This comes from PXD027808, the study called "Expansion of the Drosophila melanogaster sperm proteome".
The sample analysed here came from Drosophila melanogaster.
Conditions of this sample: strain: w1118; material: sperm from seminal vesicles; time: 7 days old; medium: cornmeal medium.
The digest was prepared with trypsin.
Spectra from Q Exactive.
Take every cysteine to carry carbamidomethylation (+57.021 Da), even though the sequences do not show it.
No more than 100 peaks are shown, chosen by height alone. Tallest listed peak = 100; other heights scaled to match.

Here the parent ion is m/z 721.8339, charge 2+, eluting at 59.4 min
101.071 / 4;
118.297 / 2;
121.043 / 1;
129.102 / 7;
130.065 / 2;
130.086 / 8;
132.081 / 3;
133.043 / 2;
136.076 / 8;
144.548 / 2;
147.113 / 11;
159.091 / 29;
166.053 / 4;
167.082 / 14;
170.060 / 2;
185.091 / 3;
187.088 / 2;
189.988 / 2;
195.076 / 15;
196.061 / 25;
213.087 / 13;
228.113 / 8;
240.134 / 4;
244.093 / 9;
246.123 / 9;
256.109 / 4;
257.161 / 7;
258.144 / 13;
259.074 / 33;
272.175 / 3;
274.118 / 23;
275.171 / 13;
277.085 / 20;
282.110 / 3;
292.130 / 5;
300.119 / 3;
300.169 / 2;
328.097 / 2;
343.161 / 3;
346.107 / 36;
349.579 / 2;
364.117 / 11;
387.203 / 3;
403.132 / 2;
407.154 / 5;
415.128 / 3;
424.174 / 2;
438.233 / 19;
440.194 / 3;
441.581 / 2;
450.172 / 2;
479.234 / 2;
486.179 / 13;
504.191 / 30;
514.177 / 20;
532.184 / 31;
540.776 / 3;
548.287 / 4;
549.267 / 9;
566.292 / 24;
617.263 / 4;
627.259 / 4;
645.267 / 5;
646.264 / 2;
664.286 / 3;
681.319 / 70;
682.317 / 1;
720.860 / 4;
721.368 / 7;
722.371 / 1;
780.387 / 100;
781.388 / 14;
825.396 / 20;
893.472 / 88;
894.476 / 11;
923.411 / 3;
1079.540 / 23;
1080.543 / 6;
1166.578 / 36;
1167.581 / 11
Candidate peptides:
- EM(ox)SWIVDQYQK - almost certain
Modifications: oxidation on M2
Formula: C64H95N15O21S
Mass error: -1.1 ppm
Cleavages seen: 9 of 10
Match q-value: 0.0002
Protein's organism: Drosophila melanogaster
Measured neutral mass: 1441.653 Da
Order not shown by the fragments: E1-M2
Assignments:
- 101.071: immonium Q
- 129.102: y1-H2O
- 130.086: y1-NH3
- 136.076: immonium Y
- 147.113: y1
- 159.091: immonium W
- 213.087: b2-CH4SO
- 244.093: int DQ
- 246.123: int SW-CO
- 256.109: int SW-H2O
- 257.161: y2-H2O
- 258.144: y2-NH3
- 259.074: b2-H2O
- 272.175: int WI-CO
- 274.118: int SW
- 275.171: y2
- 277.085: b2
- 292.130: int QY
- 300.119: b3-CH4SO
- 300.169: int WI
- 343.161: int VDQ
- 346.107: b3-H2O
- 364.117: b3
- 387.203: int SWI
- 407.154: int DQY
- 438.233: y3
- 532.184: b4-H2O
- 549.267: y4-NH3
- 566.292: y4
- 645.267: b5-H2O
- 646.264: b5-H2O iso1
- 664.286: y5-NH3
- 681.319: y5
- 682.317: y5 iso1
- 780.387: y6
- 781.388: y6 iso1
- 893.472: y7
- 894.476: y7 iso1
- 1079.540: y8
- 1080.543: y8 iso1
- 1166.578: y9
- 1167.581: y9 iso1